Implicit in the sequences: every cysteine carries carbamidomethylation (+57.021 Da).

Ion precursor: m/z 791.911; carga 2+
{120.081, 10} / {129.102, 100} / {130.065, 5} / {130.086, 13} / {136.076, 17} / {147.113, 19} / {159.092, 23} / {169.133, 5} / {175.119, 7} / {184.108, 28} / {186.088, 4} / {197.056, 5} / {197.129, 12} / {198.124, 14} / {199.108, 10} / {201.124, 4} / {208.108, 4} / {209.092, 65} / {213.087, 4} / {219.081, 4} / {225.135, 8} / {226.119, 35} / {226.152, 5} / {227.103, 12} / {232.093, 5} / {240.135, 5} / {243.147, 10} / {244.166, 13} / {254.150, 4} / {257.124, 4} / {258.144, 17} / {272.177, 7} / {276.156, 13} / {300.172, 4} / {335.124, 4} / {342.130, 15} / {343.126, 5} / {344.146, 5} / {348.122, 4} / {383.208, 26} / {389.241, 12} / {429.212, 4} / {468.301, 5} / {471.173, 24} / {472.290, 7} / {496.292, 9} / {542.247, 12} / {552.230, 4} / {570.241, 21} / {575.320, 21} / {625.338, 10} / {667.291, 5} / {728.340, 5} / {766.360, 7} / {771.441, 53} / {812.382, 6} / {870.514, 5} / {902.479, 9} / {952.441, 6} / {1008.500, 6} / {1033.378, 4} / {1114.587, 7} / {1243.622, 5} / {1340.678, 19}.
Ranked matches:
  NKPEDEVPVWIEK (almost certain)
Mods: none; Molecular formula: C72H111N17O23; Calculated monoisotopic mass: 1581.8039 Da; Intensity explained: 60%; Source protein: Lipoprotein (TDE_0730, Q73PR6); Order not shown by the fragments: N1-K2, D5-E6, P8-V9
Marked peaks: 129.102 y1-18, 130.086 y1-17, 147.113 y1, 159.092 Imm-W, 225.135 b2-18, 226.119 b2-17, 243.147 b2, 258.144 y2-18, 276.156 y2, 342.130 int(PED), 344.146 int(DEV), 383.208 int(PVW), 389.241 y3, 429.212 int(WIE), 471.173 int(PEDE), 496.292 int(PVWI), 570.241 int(PEDEV), 575.320 y4, 625.338 int(PVWIE), 667.291 int(PEDEVP), 771.441 y6, 812.382 b7, 870.514 y7, 1008.500 b9, 1114.587 y9, 1243.622 y10, 1340.678 y11

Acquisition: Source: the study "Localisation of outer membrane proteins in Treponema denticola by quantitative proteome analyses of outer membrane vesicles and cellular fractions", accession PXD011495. Organism(s): Treponema denticola ATCC 35405. Enzyme: trypsin. Acquired on Q Exactive with HCD.